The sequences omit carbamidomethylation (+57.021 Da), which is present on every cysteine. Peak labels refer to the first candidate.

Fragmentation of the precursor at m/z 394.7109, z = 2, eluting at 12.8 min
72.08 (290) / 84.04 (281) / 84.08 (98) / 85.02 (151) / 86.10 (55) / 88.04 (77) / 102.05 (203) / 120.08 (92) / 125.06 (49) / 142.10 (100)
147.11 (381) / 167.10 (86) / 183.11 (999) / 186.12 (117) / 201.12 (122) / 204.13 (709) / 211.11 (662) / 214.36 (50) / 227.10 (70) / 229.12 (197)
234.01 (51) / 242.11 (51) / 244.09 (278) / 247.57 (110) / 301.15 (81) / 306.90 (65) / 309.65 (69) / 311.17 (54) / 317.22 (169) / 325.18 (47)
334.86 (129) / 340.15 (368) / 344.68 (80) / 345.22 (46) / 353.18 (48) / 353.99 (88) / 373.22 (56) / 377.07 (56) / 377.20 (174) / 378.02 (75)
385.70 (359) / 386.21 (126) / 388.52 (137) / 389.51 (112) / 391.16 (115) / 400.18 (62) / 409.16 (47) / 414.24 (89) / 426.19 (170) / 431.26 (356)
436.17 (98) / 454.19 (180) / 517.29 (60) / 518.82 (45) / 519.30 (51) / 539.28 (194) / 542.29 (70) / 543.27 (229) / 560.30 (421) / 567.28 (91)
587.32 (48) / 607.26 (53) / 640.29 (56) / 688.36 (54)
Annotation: 147.11 (y1); 204.13 (y2); 317.22 (y3); 431.26 (y4); 560.30 (y5); 229.12 (b2); 186.12 (y2-H2O); 414.24 (y4-NH3); 542.29 (y5-H2O); 543.27 (y5-NH3); 211.11 (b2-H2O); 340.15 (b3-H2O); 454.19 (b4-H2O); 567.28 (b5-H2O); 201.12 (a2); 385.70 (prec-H2O++); 244.09 (internal EN); 72.08 (immonium V); 84.04 (immonium E-H2O); 84.08 (immonium K-NH3); 86.10 (immonium L/I); 102.05 (immonium E)
Leading candidate: VEENIGK
Conf.: very likely
Alternatives: EVENIGK (long shot)
Elemental formula: C33H57N9O13; Monoisotopic mass: 787.4076 Da; Error: -0.4 ppm; Intensity explained: 57%; Bonds covered: 5 of 6; Precursor neutral mass: 787.407 Da

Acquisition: Sample organism: Morus alba. Sample conditions: material: suspension culture cells; extract: total protein, phenol extraction, tryptic digest. Proteolytic enzyme: trypsin. Setup: 6550 iFunnel Q-TOF LC/MS, CID.